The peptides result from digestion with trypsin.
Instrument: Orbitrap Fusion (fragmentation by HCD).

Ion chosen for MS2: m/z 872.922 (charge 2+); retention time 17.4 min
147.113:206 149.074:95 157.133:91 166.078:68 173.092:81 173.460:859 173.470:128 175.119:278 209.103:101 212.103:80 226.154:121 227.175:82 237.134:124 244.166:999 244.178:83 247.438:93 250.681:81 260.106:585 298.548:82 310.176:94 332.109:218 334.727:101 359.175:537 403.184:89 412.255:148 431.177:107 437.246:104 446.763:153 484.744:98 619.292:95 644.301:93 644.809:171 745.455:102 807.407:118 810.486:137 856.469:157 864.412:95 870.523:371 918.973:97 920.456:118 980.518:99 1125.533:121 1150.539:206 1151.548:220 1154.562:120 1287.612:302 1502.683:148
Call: MQVVHTETAQSTGMPK - secure
Modified residues: none; Elemental formula: C72H121N21O25S2; Calculated mass: 1743.8284 Da; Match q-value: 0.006; Residues the ladder does not order: T6-E7, T8-Q10, S11-M14
Peaks accounted for:
* 147.113 = y1
* 226.154 = y2-H2O
* 244.166 = y2
* 260.106 = b2
* 359.175 = b3
* 403.184 = int(TETA)
* 644.301 = y12(2+)
* 807.407 = y15(2+)
* 864.412 = precursor-NH3(2+)
* 920.456 = y9
* 1125.533 = b10
* 1150.539 = y11
* 1151.548 = y11+i
* 1287.612 = y12